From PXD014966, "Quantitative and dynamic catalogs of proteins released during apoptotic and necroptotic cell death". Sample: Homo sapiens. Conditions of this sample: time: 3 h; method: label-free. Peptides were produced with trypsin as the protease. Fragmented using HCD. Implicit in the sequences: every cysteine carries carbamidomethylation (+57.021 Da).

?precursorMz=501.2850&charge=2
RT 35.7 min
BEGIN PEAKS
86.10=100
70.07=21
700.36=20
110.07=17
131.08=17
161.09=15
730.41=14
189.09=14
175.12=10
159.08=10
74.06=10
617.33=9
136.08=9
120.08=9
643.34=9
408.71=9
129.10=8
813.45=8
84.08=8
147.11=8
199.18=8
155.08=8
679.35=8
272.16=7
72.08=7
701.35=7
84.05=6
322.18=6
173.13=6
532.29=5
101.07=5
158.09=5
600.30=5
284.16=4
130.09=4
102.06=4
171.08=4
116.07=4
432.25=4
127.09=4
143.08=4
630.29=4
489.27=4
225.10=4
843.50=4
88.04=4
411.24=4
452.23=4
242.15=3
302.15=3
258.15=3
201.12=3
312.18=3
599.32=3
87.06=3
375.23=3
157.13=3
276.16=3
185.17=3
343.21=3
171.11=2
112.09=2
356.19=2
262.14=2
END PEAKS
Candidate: SAIIQNVEK, probability 99%
Chemical formula: C43H76N12O15; Explained intensity: 47%; Bonds covered: 7 of 8; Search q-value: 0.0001; Protein: 1-phosphatidylinositol 4,5-bisphosphate phosphodiesterase gamma-1 (PLCG1, P19174); Organism: Homo sapiens; Order taken from the database: S1-A2
Interpreted peaks: 72.08 (V immonium) | 84.05 (E-H2O immonium) | 84.08 (K-NH3 immonium) | 86.10 (L/I immonium) | 87.06 (N immonium) | 101.07 (Q immonium) | 102.06 (E immonium) | 129.10 (y1-H2O+) | 130.09 (y1-NH3+) | 131.08 (a2+) | 147.11 (y1+) | 159.08 (b2+) | 258.15 (y2-H2O+) | 272.16 (b3+) | 276.16 (y2+) | 356.19 (IQN internal) | 375.23 (y3+) | 489.27 (y4+) | 599.32 (y5-H2O+) | 600.30 (y5-NH3+) | 617.33 (y5+) | 730.41 (y6+) | 843.50 (y7+)